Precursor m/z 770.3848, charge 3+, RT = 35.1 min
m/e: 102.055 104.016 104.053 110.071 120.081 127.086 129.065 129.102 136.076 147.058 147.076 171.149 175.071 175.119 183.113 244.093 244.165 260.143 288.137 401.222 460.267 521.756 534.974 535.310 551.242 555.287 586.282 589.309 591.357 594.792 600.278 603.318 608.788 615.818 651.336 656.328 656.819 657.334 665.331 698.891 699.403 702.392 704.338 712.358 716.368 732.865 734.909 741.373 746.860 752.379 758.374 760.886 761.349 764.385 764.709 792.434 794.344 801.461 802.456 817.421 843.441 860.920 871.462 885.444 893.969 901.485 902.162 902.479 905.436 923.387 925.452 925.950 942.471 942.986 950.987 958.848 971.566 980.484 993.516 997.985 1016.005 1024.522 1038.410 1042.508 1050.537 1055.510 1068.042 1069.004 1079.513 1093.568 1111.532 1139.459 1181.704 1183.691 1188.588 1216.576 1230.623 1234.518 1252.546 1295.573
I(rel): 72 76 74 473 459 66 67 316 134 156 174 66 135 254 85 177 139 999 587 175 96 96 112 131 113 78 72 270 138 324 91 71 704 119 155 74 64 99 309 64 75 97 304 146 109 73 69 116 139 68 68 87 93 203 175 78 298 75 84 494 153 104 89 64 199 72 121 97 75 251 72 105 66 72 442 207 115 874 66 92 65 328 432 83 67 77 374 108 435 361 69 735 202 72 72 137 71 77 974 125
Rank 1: SSSFNTGRIEHLYLDEWVR
Confidence: 0.99
Other possibilities: none close
PTMs: none
Formula: C103H153N29O32
Calculated mass: 2308.1236 Da
Mass error: +3.9 ppm
Intensity explained: 46%
Bond coverage: 14 of 18
Protein: GDP-mannose 4,6-dehydratase (gmd, B2URI9)
Organism: Akkermansia muciniphila
Residues the ladder does not order: G7-E10, W17-V18
Explained peaks:
102.055	imm. E
110.071	imm. H
120.081	imm. F
136.076	imm. Y
147.076	a2
175.071	b2
175.119	y1
244.093	b3-H2O
460.267	y3
589.309	y4
600.278	b11-NH3^2
608.788	b11^2
615.818	y9^2
656.328	b12-H2O^2
656.819	b12-NH3^2
665.331	b12^2
704.338	y5
712.358	y17^3
741.373	y18^3
746.860	b13^2
764.385	precursor-H2O^3
764.709	precursor-NH3^3
817.421	y6
843.441	y13^2
860.920	b15^2
893.969	y14^2
942.471	y15-NH3^2
950.987	y15^2
980.484	y7
1016.005	y16-NH3^2
1024.522	y16^2
1068.042	y17^2
1079.513	b10
1093.568	y8
1216.576	b11
1230.623	y9

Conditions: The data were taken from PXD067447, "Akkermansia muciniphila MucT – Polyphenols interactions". The sample comes from Akkermansia muciniphila ATCC BAA-835. Proteins were subjected to digestion with trypsin. Mass spectrometer Orbitrap Exploris 480, fragmentation HCD.